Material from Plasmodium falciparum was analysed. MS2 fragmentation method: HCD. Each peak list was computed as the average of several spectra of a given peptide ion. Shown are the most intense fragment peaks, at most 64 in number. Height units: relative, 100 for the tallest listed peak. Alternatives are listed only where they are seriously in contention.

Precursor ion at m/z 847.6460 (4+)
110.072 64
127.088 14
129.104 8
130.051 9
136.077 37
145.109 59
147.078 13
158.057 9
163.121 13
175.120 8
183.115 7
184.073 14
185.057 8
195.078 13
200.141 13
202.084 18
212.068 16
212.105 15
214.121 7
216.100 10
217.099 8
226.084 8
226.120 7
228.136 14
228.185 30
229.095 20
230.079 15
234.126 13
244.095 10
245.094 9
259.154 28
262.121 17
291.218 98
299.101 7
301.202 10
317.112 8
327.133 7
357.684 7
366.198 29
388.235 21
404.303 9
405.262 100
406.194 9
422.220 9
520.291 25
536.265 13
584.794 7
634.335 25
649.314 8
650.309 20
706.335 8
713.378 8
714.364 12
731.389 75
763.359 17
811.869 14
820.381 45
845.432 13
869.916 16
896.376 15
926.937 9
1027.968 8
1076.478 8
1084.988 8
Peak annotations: {"291.22": "y1 +K[iTRAQ4plex]", "405.26": "y2 +N", "520.29": "y3 +D", "634.34": "y4 +N", "731.39": "y5 +P", "366.20": "y5++", "845.43": "y6 +N", "259.15": "b1 +[iTRAQ4plex]-N", "422.22": "b2 +Y", "536.27": "b3 +N", "650.31": "b4 +N", "896.38": "b6 +MD", "584.79": "b7++ +K[iTRAQ4plex]", "649.31": "b8++ +E", "706.34": "b9++ +N", "763.36": "b10++ +N", "820.38": "b11++ +N", "869.92": "b12++ +V", "926.94": "b13++ +N", "1027.97": "b15++ +SD", "1084.99": "b16++ +N", "388.24": "y2-NH3", "713.38": "y5-H2O", "714.36": "y5-NH3", "357.68": "y5-NH3++", "811.87": "b11-NH3++", "1076.48": "b16-NH3++", "184.07": "int NS-H2O", "200.14": "int NI-CO", "202.08": "int NS", "212.11": "int NP", "214.12": "int NV", "216.10": "int EN-CO", "226.08": "int EN-H2O", "228.14": "int NI", "229.10": "int NN", "230.08": "int DN", "234.13": "int NF-CO", "244.10": "int EN", "262.12": "int NF", "299.10": "int NSD-H2O", "317.11": "int NSD", "327.13": "int PND", "136.08": "immonium Y", "145.11": "cleaved tag"}
Leading candidate: [iTRAQ4plex]-NYNNMDK[iTRAQ4plex]ENNNVNSDNINFNPNDNK[iTRAQ4plex]
Estimated confidence: 0.99
Mods: an iTRAQ 4-plex tag on the N-terminus, an iTRAQ 4-plex tag on K7 and an iTRAQ 4-plex tag on K25
Calculated monoisotopic mass: 3386.5547 Da
Cleavages seen: 20 of 24
Order not shown by the fragments: M5-D6, S14-D15, I17-F19